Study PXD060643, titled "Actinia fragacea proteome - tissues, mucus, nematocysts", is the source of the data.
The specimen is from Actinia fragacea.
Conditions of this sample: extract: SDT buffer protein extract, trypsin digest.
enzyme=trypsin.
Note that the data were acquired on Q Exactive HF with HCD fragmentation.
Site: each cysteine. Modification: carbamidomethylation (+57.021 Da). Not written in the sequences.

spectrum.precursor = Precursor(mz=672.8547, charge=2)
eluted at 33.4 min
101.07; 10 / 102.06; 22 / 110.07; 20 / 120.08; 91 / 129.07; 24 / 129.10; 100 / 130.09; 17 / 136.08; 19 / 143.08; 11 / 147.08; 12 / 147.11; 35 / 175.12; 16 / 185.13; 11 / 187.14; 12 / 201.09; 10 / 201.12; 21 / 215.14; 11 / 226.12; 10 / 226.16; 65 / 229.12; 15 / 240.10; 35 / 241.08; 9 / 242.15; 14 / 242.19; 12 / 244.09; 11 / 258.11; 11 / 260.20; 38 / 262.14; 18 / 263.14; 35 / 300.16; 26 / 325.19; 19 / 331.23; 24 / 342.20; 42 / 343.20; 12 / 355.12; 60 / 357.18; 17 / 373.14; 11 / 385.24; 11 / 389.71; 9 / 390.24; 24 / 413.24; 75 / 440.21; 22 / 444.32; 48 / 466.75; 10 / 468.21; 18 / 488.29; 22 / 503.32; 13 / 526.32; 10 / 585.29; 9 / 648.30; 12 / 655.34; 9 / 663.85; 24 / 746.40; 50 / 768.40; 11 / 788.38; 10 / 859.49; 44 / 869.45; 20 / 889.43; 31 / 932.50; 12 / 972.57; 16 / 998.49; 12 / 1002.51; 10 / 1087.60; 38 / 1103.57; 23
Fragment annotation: 147.11 = y1+, 262.14 = y2+, 390.24 = y3+, 503.32 = y4+, 746.40 = y6+, 859.49 = y7+, 972.57 = y8+, 1087.60 = y9+, 258.11 = b2+, 373.14 = b3+, 129.10 = y1-H2O+, 130.09 = y1-NH3+, 240.10 = b2-H2O+, 241.08 = b2-NH3+, 355.12 = b3-H2O+, 468.21 = b4-H2O+, 102.06 = a1+, 663.85 = parent-H2O++, 342.20 = int(DLI), 357.18 = int(QDL), 101.07 = imm. Q
ID: EQDLINEIKDK (99%)
Mods: none | Formula: C57H97N15O22 | Calculated mass: 1343.6933 Da | Mass error: +1.2 ppm | Explained intensity: 41% | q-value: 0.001 | Protein: Eukaryotic translation initiation factor 5A (LOC116291404, A0A6P8HHL6) | Position in protein: 115-125 | Measured neutral mass: 1343.695 Da | Stretches of unproven order: E1-Q2, N6-E7